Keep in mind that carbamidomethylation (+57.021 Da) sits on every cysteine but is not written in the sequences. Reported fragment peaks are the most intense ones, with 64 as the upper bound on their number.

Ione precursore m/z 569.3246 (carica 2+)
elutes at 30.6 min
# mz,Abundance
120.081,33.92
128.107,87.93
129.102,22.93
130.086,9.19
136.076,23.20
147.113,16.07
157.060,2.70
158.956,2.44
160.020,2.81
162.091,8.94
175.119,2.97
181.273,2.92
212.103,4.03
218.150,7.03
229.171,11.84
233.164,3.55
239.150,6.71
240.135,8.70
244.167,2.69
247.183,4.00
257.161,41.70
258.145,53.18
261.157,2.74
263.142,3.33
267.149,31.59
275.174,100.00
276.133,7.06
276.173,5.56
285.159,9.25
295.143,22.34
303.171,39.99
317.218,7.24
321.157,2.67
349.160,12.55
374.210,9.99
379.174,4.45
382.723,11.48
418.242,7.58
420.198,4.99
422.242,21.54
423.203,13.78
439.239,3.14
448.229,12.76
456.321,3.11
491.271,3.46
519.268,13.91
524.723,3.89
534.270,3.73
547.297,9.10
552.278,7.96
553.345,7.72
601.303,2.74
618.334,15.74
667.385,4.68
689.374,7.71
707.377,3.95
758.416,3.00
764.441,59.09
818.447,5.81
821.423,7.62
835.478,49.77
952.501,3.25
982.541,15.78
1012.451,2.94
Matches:
1. (ac)-IFAPNHVVAK (prob. 65%)
2. none of these (prob. 35%)
Neutral mass: 1136.635 Da
Matched peaks: 275.17 -> a2 | 128.11 -> a1 | 764.44 -> y7 | 835.48 -> y8 | 303.17 -> b2 | 120.08 -> imm. F | 129.10 -> y1-H2O | 147.11 -> y1 | 982.54 -> y9 | 618.33 -> int(PNHVVA) | 448.23 -> int(PNHV) | 349.16 -> int(PNH) | 382.72 -> y7++ | 374.21 -> b3 | 285.16 -> b2-H2O | 130.09 -> y1-NH3 | 547.30 -> int(PNHVV) | 553.35 -> y5 | 821.42 -> b7 | 418.24 -> y8++ | 317.22 -> y3 | 218.15 -> y2 | 818.45 -> y8-NH3 | 420.20 -> int(APNH) | 667.39 -> y6 | 212.10 -> int(PN)

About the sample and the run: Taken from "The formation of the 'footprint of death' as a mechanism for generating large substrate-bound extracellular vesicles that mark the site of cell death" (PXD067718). The sample was taken from Homo sapiens. Sample conditions: strain: A431; treatment: BH3-mimetic cocktail (ABT-737 plus S63845); dose: 2.5 µM ABT-737, 0.5 µM S63845. The peptides result from digestion with trypsin. The fragmentation method was HCD, and the measurements were made on Orbitrap Eclipse.